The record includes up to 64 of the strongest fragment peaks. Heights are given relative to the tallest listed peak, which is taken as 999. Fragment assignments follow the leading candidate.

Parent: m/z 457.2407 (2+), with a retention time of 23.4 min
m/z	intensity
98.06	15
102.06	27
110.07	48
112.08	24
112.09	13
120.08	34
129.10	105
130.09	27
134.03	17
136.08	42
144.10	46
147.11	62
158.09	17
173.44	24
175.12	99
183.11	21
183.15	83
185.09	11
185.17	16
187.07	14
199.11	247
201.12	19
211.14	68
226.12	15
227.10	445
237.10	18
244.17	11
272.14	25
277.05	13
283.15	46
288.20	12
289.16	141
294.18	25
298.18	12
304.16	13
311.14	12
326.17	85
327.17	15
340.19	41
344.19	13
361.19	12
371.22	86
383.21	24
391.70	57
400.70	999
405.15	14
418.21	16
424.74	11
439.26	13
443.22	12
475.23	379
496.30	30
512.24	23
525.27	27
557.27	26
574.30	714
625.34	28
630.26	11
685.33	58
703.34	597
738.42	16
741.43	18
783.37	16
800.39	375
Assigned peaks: 102.06 [Imm-E], 112.09 [Imm-R-NH3], 158.09 [y1-NH3], 175.12 [y1], 183.15 [a2], 187.07 [GE internal], 199.11 [PE-CO internal], 211.14 [b2], 227.10 [PE internal], 272.14 [y2-NH3], 289.16 [y2], 326.17 [PEV internal], 327.17 [PEV internal isotope], 340.19 [b3], 391.70 [y7-H2O++], 400.70 [y7++], 418.21 [y3], 439.26 [b4], 475.23 [y4], 512.24 [PEVGE internal], 557.27 [y5-NH3], 574.30 [y5], 685.33 [y6-H2O], 703.34 [y6], 783.37 [y7-NH3], 800.39 [y7]
Candidate peptides:
  IPEVGENR | 0.99
PTMs: none; Theoretical neutral mass: 912.4665 Da; Precursor mass error: +0.4 ppm; Intensity explained: 82%; Backbone bonds with an ion: 7 of 7; Protein match: N-acetyllactosaminide alpha-1,3-galactosyltransferase (Ggta1, P23336); Measured neutral mass: 912.467 Da; Residues whose order the peaks leave open: none

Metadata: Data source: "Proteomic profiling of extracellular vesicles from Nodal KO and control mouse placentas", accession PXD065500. The material is from Mus musculus. Sample details: material: placental extracellular vesicles; time: embryonic day 10.5; extract: size exclusion chromatography EVs, gel band. Digestion was done with trypsin. Instrument for these spectra: Orbitrap Fusion.